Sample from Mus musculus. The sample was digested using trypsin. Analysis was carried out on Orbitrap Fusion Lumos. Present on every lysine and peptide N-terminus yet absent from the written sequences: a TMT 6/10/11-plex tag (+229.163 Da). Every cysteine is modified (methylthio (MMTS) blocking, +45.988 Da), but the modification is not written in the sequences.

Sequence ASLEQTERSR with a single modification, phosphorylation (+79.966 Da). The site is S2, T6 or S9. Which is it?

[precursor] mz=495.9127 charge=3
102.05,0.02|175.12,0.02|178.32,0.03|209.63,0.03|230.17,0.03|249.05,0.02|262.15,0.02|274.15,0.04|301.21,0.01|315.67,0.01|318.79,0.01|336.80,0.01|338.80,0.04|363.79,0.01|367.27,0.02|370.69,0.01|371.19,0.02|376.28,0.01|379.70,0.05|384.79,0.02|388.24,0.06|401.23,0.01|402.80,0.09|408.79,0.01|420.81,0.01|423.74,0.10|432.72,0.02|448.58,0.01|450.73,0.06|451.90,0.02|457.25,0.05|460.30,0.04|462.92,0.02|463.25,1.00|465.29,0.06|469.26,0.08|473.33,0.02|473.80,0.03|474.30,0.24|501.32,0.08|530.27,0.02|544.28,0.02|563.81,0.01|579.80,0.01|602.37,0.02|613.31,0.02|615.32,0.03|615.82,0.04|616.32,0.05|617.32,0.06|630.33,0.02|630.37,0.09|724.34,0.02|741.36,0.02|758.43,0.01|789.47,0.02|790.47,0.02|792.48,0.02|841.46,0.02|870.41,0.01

The position is T6, as in ASLEQT(ph)ERSR. It is T6, and not S9, that fits y3++ at 209.63, y2 at 262.15 and y4++ at 274.15. Ion evidence (b2 at 388.24, b3 at 501.32 and b4 at 630.37) fits T6, not S2.

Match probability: 0.99
Peak labels: 175.12 is y1 | 262.15 is y2 | 209.63 is y3++ | 274.15 is y4++ | 301.21 is b1 | 388.24 is b2 | 501.32 is b3 | 630.37 is b4 | 758.43 is b5 | 401.23 is y3-NH3 | 530.27 is y4-NH3 | 630.33 is y5-H3PO4 | 315.67 is y5-H3PO4++ | 379.70 is y6-H3PO4++ | 544.28 is y9-H3PO4++ | 841.46 is b6-H3PO4 | 563.81 is b8-H3PO4++ | 473.33 is a3 | 602.37 is a4 | 463.25 is p-H3PO4+++ | 102.05 is imm(E) | 230.17 is tag ion